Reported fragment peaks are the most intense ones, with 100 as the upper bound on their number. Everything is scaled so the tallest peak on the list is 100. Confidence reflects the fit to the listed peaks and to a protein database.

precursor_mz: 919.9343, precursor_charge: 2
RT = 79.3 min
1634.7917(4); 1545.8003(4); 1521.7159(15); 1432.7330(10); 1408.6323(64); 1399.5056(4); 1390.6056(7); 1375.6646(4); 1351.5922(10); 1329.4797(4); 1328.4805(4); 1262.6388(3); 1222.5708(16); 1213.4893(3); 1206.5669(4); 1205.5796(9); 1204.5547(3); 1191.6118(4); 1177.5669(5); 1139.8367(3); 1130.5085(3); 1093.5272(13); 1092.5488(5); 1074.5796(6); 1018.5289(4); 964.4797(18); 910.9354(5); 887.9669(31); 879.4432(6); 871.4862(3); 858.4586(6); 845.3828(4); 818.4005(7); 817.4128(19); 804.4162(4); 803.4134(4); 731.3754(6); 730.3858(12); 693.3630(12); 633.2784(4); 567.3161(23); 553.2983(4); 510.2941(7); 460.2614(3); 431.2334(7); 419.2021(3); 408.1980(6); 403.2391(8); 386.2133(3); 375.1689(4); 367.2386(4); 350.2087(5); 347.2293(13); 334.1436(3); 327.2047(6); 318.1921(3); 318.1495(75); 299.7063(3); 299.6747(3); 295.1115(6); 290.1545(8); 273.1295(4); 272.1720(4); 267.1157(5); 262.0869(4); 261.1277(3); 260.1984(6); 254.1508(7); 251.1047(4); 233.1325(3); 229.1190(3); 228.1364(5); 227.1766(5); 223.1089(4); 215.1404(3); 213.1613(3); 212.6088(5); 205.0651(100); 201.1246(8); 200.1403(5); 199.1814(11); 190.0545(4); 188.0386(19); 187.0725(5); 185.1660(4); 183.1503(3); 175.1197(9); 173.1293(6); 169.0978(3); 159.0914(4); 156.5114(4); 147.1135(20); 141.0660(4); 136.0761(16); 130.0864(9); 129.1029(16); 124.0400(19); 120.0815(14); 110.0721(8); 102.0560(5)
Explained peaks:
147.1135	y(1)
260.1984	y(2)
347.2293	y(3)
510.2941	y(4)
567.3161	y(5)
730.3858	y(6)
817.4128	y(7)
964.4797	y(8)
1093.5272	y(9)
1222.5708	y(10)
1408.6323	y(12)
1521.7159	y(13)
1634.7917	y(14)
205.0651	b(2)
318.1495	b(3)
431.2334	b(4)
129.1029	y(1)-H2O
130.0864	y(1)-NH3
1204.5547	y(10)-H2O
141.0660	b(2)-CH4SO
254.1508	b(3)-CH4SO
367.2386	b(4)-CH4SO
553.2983	b(6)-CH4SO
290.1545	a(3)
403.2391	a(4)
910.9354	parent-H2O++
173.1293	int SL-CO
187.0725	int GE
199.1814	int LL-CO
201.1246	int SL
223.1089	int SY-CO
227.1766	int LL
233.1325	int M[Oxidation]L-CO
251.1047	int SY
261.1277	int M[Oxidation]L
102.0560	Imm-E
120.0815	Imm-F
136.0761	Imm-Y
First choice: GM[Oxidation]LLGEEEFSYGYSLK, confident, 99%
Share of listed intensity explained: 62%
Bonds covered: 13 of 15
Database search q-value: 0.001
Protein match: Heterogeneous nuclear ribonucleoprotein U (HNRNPU, Q00839)

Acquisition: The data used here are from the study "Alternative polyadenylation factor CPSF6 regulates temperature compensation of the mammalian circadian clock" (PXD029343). Sample species: Homo sapiens. Conditions of this sample: strain: U-2 OS; material: cells. Digestion protease: trypsin. MS instrument: Q Exactive HF | fragmentation: HCD.